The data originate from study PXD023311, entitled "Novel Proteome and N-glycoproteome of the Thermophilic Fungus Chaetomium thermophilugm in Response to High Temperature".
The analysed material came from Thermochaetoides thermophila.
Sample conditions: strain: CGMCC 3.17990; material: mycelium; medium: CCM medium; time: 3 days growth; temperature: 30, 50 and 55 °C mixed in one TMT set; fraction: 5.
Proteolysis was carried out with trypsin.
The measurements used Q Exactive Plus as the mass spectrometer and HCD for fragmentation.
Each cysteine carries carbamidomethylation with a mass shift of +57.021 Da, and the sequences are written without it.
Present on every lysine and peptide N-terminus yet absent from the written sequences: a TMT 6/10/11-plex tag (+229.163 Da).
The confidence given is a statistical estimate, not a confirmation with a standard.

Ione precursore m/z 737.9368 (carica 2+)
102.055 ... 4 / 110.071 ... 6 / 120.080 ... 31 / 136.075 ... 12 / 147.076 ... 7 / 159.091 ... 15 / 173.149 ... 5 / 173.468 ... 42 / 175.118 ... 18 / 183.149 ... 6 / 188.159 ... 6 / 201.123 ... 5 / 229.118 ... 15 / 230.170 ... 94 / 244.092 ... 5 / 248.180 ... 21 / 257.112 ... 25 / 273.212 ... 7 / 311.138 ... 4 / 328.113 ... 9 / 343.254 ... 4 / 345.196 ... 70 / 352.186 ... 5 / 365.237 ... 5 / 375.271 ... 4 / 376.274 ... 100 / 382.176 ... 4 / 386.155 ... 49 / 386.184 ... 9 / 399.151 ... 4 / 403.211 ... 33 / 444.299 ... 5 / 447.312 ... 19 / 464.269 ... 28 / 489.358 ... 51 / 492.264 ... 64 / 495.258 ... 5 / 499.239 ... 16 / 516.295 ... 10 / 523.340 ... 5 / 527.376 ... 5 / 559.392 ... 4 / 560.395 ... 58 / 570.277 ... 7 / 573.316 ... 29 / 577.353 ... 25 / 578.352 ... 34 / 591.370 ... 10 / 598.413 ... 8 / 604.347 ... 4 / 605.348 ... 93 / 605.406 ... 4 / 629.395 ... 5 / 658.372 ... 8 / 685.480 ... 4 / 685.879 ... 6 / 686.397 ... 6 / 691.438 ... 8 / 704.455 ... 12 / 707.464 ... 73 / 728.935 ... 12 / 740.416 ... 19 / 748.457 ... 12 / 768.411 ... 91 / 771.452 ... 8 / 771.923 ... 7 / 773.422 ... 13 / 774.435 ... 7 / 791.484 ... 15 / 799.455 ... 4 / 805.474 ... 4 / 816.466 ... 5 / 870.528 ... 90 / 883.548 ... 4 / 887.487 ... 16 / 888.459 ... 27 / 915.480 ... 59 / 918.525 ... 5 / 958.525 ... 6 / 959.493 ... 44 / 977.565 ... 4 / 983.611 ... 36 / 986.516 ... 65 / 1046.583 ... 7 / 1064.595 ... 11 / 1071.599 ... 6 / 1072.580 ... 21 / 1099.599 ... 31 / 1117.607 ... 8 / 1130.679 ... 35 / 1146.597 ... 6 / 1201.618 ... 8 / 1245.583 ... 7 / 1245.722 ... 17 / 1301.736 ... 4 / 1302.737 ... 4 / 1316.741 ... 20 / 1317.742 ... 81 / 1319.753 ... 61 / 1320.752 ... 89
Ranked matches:
* DFLYFALK	99%
Theoretical neutral mass: 1473.8637 Da; Error: -3.2 ppm; Bonds covered: 7 of 7; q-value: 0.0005; Neutral mass: 1473.859 Da
Peak identities:
* 120.080 = F immonium
* 136.075 = Y immonium
* 230.170 = intact tag
* 311.138 = int(YF)
* 345.196 = b1
* 376.274 = y1
* 382.176 = int(YFA)
* 464.269 = a2
* 489.358 = y2
* 492.264 = b2
* 495.258 = int(LYFA)
* 560.395 = y3
* 577.353 = a3
* 605.348 = b3
* 707.464 = y4
* 728.935 = prec-H2O^2
* 740.416 = a4
* 768.411 = b4
* 870.528 = y5
* 887.487 = a5
* 915.480 = b5
* 958.525 = a6
* 983.611 = y6
* 986.516 = b6
* 1071.599 = a7
* 1099.599 = b7
* 1130.679 = y7